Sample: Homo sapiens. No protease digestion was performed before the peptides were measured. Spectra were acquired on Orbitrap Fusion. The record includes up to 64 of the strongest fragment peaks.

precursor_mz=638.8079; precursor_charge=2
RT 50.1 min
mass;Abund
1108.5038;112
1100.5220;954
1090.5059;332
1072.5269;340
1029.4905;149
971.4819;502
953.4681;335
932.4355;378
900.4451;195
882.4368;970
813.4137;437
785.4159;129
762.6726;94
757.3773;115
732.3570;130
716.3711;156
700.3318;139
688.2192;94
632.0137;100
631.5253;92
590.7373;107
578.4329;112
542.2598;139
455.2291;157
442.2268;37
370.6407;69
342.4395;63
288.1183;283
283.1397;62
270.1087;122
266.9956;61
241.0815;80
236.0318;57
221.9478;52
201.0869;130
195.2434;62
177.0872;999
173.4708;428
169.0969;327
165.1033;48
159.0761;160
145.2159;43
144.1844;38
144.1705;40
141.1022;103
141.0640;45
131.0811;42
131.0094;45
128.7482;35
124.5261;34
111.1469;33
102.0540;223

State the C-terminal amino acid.
Alanine, i.e. A.

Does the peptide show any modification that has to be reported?
No.

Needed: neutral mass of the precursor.
Taking the proton mass 1.00728 off the m/z and then multiplying by 2 gives 1275.601 Da.

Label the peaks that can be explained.
102.0540 (imm E), 141.1022 (a(2)), 159.0761 (y(2)-H2O), 169.0969 (b(2)), 177.0872 (y(2)), 201.0869 (int. AE), 288.1183 (y(3)-H2O), 455.2291 (int. PPPY), 542.2598 (int. PPPYS), 700.3318 (b(7)), 785.4159 (a(8)), 813.4137 (b(8)), 882.4368 (b(9)-H2O), 900.4451 (b(9)), 953.4681 (b(10)-H2O), 971.4819 (b(10)), 1072.5269 (a(11)), 1090.5059 (y(11)-H2O), 1100.5220 (b(11)), 1108.5038 (y(11))

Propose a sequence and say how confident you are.
APPPYSSISAESA [99%]

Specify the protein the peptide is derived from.
NEDD4 family-interacting protein 1 (NDFIP1, Q9BT67), residues 38 to 50.